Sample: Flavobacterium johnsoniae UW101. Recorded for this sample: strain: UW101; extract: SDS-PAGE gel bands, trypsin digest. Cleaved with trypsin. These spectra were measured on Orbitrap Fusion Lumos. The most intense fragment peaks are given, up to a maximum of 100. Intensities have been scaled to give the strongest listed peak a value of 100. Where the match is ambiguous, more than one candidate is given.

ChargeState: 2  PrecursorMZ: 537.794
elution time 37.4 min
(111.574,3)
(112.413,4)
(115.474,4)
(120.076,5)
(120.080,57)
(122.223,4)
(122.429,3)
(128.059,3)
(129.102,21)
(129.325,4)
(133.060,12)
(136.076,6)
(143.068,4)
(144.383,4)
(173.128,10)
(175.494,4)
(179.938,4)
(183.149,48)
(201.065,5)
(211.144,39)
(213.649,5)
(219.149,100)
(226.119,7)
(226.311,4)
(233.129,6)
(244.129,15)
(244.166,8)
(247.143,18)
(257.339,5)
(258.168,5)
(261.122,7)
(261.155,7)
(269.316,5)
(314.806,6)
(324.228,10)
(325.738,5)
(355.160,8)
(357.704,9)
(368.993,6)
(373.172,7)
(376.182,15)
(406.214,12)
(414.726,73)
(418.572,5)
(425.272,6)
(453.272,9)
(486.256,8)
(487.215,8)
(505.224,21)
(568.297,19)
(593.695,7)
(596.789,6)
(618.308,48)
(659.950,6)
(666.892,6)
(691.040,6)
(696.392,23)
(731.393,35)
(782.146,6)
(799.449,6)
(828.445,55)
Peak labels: 133.060 = y1 +N | 261.155 = y2 +K | 376.182 = y3 +D | 505.224 = y4 +E | 618.308 = y5 +L | 731.393 = y6 +L | 828.445 = y7 +P | 414.726 = y7(2+) | 247.143 = b2 +FV | 244.129 = y2-17 | 487.215 = y4-18 | 406.214 = y7-17(2+) | 219.149 = a2 | 183.149 = internal-PL-28 | 211.144 = internal-PL | 324.228 = internal-PLL | 355.160 = internal-EDK-18 | 373.172 = internal-EDK | 453.272 = internal-PLLE | 486.256 = internal-LEDK | 568.297 = internal-PLLED | 696.392 = internal-PLLEDK | 120.080 = immonium F
Ranking:
- FVPLLEDKN, secure, 99%
Molecular formula: C50H79N11O15
Calculated monoisotopic mass: 1073.5757 Da
Cleavages seen: 7 of 8
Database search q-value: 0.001
From protein: Protein-L-isoaspartate O-methyltransferase (pcm, A5FEA5)
Precursor neutral mass: 1073.573 Da